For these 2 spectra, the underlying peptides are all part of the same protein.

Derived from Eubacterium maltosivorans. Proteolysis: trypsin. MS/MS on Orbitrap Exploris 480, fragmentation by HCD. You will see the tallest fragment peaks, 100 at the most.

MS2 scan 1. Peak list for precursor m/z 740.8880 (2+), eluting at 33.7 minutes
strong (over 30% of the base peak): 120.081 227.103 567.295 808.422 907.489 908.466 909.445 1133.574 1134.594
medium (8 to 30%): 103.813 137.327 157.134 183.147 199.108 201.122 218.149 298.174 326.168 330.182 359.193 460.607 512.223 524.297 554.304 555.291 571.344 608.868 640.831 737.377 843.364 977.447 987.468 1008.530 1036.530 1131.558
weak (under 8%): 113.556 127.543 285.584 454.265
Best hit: LSFPEVADQLYAK
Confidence in the match: near certain
Assigned peaks:
  120.081 immonium F
  199.108 internal PE-CO
  201.122 b2
  218.149 y2
  227.103 internal PE
  326.168 internal PEV
  330.182 b3-H2O
  567.295 y10 2+
  640.831 y11 2+
  737.377 y6
  808.422 y7
  907.489 y8
  987.468 b9
  1036.530 y9
  1133.574 y10

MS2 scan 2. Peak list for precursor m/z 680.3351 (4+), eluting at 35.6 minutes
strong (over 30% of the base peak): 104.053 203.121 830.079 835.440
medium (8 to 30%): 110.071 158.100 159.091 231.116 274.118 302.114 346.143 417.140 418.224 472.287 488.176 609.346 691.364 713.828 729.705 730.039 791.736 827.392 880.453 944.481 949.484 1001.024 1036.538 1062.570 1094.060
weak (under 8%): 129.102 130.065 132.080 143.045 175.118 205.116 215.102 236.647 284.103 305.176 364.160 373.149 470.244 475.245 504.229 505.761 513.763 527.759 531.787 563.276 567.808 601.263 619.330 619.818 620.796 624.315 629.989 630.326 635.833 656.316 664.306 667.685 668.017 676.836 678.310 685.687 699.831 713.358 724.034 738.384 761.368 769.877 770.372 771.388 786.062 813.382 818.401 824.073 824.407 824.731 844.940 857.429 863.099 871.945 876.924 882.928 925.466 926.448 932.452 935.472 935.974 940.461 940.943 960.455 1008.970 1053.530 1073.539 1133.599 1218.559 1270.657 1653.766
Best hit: MVDWDAIQAFRDHALNPEHPVTR
Confidence in the match: near certain
Assigned peaks:
  104.053 immonium M
  110.071 immonium H
  159.091 immonium W
  175.118 y1
  203.121 a2
  215.102 internal VD
  231.116 b2
  236.647 y4 2+
  274.118 internal DW-CO
  302.114 internal DW
  305.176 y5 2+
  346.143 b3
  364.160 internal PEH
  373.149 internal WDA
  417.140 internal DWD
  418.224 y7 2+
  472.287 y4
  475.245 y8 2+
  488.176 internal DWDA
  531.787 y9 2+
  609.346 y5
  629.989 y16 3+
  630.326 y16 3+ M+1
  635.833 y11 2+
  667.685 y17 3+
  668.017 y17 3+ M+1
  691.364 y18 3+
  729.705 y19 3+
  730.039 y19 3+ M+1
  738.384 y6
  791.736 y20 3+
  830.079 y21 3+
  835.440 y7
  844.940 y14 2+
  863.099 y22 3+
  871.945 y15-NH3 2+
  880.453 y15 2+
  932.452 y8-NH3
  935.472 y16-H2O 2+
  935.974 y16-NH3 2+
  944.481 y16 2+
  949.484 y8
  1001.024 y17 2+
  1036.538 y18 2+
  1062.570 y9
  1094.060 y19 2+
  1133.599 y10
  1270.657 y11

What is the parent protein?
Pyruvate:ferredoxin oxidoreductase (nifJ, A0A4P9C5U9).

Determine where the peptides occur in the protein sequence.
MVDWDAIQAFRDHALNPEHPVTR (194-216), LSFPEVADQLYAK (1146-1158).

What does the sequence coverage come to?
The peptides cover 36 of the 1178 residues, i.e. 3%.